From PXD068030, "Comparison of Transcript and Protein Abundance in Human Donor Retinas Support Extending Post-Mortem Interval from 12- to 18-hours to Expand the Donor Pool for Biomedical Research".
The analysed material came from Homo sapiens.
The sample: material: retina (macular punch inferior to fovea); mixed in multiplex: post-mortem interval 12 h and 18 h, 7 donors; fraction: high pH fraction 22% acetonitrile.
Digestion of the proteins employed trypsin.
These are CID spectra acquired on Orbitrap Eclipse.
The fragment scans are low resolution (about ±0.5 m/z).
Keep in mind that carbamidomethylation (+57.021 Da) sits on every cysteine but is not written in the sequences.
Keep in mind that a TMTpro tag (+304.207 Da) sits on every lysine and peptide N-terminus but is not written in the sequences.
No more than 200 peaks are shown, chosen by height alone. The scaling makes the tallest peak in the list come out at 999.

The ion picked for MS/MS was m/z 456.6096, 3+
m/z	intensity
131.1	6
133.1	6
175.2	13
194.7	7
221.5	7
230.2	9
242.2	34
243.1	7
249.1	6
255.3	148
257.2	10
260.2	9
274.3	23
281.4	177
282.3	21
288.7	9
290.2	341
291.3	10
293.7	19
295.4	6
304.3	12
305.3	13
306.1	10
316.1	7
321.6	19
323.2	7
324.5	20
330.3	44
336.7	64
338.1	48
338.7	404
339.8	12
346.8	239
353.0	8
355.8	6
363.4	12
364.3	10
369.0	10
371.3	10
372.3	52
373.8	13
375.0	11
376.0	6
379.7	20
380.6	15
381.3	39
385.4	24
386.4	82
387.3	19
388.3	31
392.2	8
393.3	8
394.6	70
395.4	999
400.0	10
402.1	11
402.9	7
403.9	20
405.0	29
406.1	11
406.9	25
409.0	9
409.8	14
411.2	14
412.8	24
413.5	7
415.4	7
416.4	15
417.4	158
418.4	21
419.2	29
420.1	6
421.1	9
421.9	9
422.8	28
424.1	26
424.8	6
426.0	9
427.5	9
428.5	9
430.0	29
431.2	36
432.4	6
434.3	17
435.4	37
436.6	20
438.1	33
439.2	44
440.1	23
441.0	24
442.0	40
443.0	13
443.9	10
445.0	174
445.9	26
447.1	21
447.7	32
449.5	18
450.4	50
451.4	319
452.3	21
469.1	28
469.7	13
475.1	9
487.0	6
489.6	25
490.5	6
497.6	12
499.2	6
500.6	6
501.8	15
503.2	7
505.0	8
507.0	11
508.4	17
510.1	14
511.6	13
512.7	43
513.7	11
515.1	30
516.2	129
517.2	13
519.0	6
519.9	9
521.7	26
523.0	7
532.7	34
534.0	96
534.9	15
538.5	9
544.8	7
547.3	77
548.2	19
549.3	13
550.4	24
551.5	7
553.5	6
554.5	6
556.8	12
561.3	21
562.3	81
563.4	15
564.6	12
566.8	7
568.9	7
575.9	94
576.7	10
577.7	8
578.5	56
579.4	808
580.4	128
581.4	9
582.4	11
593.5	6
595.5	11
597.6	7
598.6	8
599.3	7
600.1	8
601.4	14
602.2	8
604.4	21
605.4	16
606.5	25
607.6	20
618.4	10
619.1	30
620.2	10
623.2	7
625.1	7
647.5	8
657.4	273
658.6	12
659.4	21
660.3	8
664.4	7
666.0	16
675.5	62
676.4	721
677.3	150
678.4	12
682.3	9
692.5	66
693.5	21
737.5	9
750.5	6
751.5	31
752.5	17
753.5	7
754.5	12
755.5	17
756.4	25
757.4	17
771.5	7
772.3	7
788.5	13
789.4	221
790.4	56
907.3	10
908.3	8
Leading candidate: QENIAGK [95%]
Modifications: only the fixed ones
Precursor error: +0.3 ppm
Matched intensity: 53%
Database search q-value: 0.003
Source protein: Isoform 2 of B-cell lymphoma/leukemia 11B (BCL11B, Q9C0K0-2)
Residues the ladder does not order: Q1-E2, A5-G6
Matched peaks: 290.2 -> y3++, 338.7 -> b3++, 346.8 -> y4++, 386.4 -> b4-H2O++, 395.4 -> b4++, 451.4 -> y1, 452.3 -> y1 isotope, 561.3 -> y3-H2O, 562.3 -> b2, 563.4 -> b2 isotope, 579.4 -> y3, 580.4 -> y3 isotope, 676.4 -> b3, 677.3 -> b3 isotope, 692.5 -> y4, 693.5 -> y4 isotope, 789.4 -> b4, 790.4 -> b4 isotope